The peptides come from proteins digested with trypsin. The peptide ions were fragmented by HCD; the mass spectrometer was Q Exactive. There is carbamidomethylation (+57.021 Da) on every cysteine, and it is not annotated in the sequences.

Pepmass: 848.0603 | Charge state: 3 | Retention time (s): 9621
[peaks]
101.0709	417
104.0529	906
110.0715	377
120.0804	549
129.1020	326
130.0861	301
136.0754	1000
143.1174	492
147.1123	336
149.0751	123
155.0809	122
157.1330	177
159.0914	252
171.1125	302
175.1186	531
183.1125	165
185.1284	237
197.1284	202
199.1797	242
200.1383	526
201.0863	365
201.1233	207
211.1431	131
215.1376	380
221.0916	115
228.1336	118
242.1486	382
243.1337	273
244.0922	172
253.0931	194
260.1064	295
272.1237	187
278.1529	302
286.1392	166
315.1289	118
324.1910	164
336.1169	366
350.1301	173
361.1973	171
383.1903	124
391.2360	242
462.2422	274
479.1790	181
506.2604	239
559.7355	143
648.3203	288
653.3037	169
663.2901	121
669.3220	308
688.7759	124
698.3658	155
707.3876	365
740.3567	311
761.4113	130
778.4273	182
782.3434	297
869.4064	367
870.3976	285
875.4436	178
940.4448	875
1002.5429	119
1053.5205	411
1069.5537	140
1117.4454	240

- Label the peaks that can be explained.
  imm. Q at 101.0709 | imm. M at 104.0529 | imm. H at 110.0715 | y1-H2O+ at 129.1020 | y1-NH3+ at 130.0861 | imm. Y at 136.0754 | y1+ at 147.1123 | AEA internal at 272.1237 | y2+ at 278.1529 | N(+0.98)GI internal at 286.1392 | YGD internal at 336.1169 | EYG internal at 350.1301 | y3+ at 391.2360 | y4+ at 506.2604 | b6+ at 653.3037 | y5+ at 669.3220 | b12++ at 688.7759 | y6+ at 740.3567 | b7+ at 782.3434 | y7+ at 869.4064 | y8+ at 940.4448 | y9+ at 1053.5205 | b10+ at 1117.4454

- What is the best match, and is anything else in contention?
  MVHN(+0.98)GIEYGDMQLIAEAYDIMK - 0.90

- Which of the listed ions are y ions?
  y1, y2, y3, y4, y5, y6, y7, y8 and y9.

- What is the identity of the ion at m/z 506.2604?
  The ion y4+ accounts for m/z 506.2604: the last 4 residues (DIMK), charge 1+.

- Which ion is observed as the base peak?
  You are looking at imm. Y at m/z 136.0754, which corresponds to the immonium ion of tyrosine.

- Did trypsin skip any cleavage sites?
  It has none.